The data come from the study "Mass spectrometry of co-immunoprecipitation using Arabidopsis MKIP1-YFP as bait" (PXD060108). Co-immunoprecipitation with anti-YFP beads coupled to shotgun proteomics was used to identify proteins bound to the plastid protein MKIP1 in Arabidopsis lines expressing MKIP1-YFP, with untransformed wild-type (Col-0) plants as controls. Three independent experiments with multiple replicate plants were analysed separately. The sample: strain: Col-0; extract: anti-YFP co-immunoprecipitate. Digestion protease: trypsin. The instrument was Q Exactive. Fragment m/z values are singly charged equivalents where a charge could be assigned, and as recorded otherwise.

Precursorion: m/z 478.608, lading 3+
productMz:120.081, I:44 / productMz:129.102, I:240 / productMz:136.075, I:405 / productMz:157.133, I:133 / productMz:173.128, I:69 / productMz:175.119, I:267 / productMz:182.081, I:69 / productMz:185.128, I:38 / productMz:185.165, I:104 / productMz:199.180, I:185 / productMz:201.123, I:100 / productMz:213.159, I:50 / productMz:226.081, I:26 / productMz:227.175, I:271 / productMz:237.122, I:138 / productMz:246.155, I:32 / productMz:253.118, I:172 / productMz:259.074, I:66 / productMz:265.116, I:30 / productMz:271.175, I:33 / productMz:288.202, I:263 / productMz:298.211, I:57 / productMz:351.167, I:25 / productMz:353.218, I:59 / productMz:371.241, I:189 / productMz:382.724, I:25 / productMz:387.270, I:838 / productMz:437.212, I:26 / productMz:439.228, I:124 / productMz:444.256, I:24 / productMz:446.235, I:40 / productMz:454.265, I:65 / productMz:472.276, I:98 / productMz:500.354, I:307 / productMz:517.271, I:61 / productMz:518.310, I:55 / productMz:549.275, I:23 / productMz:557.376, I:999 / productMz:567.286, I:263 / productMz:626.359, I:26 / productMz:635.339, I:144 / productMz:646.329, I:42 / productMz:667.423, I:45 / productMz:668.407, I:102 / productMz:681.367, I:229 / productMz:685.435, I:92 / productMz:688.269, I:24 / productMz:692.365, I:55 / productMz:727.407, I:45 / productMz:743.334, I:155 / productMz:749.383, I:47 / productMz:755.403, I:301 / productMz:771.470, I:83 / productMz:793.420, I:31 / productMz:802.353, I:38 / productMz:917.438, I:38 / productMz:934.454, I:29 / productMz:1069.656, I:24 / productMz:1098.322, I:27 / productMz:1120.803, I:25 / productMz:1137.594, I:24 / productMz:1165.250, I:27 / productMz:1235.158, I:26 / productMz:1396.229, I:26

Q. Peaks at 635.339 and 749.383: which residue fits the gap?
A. The separation is 114.044, consistent with asparagine (N) at residue mass 114.043.

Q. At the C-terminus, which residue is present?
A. Arginine [R].

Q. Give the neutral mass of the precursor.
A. 1432.802 Da, found by subtracting 1.00728 from the m/z and multiplying the difference by 3.

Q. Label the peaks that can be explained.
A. 175.119 [y1], 288.202 [y2], 387.270 [y3], 500.354 [y4], 557.376 [y5], 685.435 [y6], 472.276 [b4], 635.339 [b5], 749.383 [b6], 439.228 [b7 2+], 934.454 [b8], 271.175 [y2-NH3], 668.407 [y6-NH3], 353.218 [b3-H2O], 454.265 [b4-H2O], 917.438 [b8-NH3], 185.165 [int. LV-CO], 213.159 [int. LV], 237.122 [int. TY-CO], 265.116 [int. TY], 136.075 [immonium Y]

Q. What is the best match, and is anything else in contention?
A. KIETYNQGLVIR (confident)

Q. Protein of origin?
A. Glucosidase 2 subunit beta (PSL4, Q9FM96), residues 147 to 158 (other genes whose proteins hold it: 4).